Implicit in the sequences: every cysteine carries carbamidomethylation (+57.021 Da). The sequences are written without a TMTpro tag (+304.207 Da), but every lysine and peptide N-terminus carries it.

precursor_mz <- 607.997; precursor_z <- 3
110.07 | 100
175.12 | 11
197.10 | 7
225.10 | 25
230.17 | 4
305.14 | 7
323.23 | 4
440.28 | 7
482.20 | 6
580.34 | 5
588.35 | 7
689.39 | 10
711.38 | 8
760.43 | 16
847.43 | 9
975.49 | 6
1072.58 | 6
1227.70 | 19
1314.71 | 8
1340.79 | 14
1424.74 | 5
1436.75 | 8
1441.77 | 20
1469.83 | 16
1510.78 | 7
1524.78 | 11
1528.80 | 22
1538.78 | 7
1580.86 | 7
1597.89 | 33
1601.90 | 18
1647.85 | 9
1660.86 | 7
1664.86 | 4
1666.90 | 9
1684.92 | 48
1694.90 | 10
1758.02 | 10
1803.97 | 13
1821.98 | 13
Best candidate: HSQELYATATLQR [likely, 65%]
Neutral mass: 1820.969 Da
Annotated peaks:
immonium H: 110.07
y1: 175.12
y5: 588.35
y6: 689.39
y7: 760.43
b12: 1647.85
p: 1821.98

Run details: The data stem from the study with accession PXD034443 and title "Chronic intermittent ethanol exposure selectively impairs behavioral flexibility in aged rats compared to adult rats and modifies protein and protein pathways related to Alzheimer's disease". Species of origin: Rattus norvegicus. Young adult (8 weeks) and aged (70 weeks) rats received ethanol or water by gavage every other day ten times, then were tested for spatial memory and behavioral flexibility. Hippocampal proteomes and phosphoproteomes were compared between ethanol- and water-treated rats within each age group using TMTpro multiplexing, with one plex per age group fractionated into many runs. Recorded for this sample: material: hippocampus; time: young adult (8 weeks old at start); tmt mix: ethanol gavage and water gavage rats; fraction: 1. The proteins had been digested by trypsin. Recorded on Q Exactive HF.